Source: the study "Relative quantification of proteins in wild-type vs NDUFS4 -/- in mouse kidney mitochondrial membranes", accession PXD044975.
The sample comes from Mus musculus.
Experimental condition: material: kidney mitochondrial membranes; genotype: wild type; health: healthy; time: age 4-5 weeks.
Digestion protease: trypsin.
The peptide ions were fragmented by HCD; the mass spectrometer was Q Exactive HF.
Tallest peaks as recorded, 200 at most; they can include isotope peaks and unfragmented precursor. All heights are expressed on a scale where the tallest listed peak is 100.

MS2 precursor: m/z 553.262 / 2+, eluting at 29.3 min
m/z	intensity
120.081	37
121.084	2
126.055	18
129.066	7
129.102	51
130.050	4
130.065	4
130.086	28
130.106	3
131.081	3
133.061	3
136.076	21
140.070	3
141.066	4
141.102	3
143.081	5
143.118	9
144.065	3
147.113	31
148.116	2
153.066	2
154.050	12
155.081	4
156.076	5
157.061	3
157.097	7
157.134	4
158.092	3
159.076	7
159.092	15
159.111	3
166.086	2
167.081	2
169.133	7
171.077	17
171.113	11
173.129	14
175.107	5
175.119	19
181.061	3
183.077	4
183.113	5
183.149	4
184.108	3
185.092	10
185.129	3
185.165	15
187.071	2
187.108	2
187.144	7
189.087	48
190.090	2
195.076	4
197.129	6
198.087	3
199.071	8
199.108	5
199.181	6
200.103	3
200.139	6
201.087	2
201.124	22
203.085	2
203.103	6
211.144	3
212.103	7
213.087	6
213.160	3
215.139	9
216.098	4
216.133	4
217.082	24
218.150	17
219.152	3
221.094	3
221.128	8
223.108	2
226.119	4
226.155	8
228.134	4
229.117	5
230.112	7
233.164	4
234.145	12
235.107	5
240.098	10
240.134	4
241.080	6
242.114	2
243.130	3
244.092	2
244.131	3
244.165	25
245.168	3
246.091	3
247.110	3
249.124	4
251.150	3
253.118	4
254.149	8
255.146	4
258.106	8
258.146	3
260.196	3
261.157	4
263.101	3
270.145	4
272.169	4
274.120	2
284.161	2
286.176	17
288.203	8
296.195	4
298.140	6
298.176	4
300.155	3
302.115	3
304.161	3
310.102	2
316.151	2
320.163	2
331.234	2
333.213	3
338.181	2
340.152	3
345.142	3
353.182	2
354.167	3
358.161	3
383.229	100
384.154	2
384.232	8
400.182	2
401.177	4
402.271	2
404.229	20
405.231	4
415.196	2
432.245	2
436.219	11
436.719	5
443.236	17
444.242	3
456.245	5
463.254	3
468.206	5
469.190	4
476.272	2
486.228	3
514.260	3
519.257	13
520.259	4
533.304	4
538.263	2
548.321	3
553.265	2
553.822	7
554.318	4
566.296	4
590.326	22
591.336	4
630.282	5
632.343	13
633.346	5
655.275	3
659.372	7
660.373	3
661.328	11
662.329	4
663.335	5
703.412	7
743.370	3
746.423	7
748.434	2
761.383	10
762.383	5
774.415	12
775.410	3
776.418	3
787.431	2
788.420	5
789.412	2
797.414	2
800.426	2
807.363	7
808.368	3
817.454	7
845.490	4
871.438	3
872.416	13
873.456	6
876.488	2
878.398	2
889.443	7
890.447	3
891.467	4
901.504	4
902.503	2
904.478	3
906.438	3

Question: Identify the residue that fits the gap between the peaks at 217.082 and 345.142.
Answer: The residue mass of glutamine (Q) is 128.059, which matches the gap of 128.060.

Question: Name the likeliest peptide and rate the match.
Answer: SEQELDWAK
Probability correct: 0.99

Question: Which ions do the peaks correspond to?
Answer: 147.11 is y1, 218.15 is y2, 404.23 is y3, 519.26 is y4, 632.34 is y5, 761.38 is y6, 889.44 is y7, 217.08 is b2, 345.14 is b3, 129.10 is y1-H2O, 130.09 is y1-NH3, 200.14 is y2-H2O, 201.12 is y2-NH3, 743.37 is y6-H2O, 871.44 is y7-H2O, 872.42 is y7-NH3, 436.22 is y7-H2O^2, 199.07 is b2-H2O, 189.09 is a2, 553.27 is p^2, 340.15 is int(ELD-H2O), 358.16 is int(ELD), 415.20 is int(LDW), 159.09 is W immonium, 148.12 is y1 isotope, 190.09 is a2 isotope, 219.15 is y2 isotope, 405.23 is y3 isotope, 436.72 is y7-H2O^2 isotope, 520.26 is y4 isotope, 633.35 is y5 isotope, 762.38 is y6 isotope, 890.45 is y7 isotope

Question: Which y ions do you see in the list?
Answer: y1, y2, y3, y4, y5, y6 and y7.

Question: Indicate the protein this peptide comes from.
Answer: Sideroflexin-2 (Sfxn2, Q925N2), residues 39 to 47.